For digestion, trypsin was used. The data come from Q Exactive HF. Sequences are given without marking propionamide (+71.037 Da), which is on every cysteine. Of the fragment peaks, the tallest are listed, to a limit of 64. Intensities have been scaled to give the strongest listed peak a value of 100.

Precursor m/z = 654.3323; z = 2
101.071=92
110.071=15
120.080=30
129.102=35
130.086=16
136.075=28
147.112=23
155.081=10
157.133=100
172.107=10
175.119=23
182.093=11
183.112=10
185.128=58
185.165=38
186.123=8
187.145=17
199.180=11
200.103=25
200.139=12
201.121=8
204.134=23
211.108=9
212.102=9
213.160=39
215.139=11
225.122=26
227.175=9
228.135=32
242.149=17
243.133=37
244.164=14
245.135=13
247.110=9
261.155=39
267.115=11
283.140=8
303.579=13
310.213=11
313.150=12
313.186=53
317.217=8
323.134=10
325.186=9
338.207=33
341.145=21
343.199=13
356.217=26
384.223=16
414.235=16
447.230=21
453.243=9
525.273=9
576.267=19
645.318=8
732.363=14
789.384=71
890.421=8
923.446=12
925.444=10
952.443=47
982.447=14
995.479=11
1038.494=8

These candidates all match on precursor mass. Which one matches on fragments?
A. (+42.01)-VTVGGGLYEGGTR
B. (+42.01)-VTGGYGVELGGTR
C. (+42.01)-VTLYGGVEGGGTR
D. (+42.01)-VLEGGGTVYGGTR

Answer: C

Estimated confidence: 0.99
Ions assigned:
y1 175.119
y5 447.230
y6 576.267
y8 732.363
y9 789.384
y10 952.443
b2 243.133
b3 356.217
b2-H2O 225.122
b3-H2O 338.207
a2 215.139
immonium Y 136.075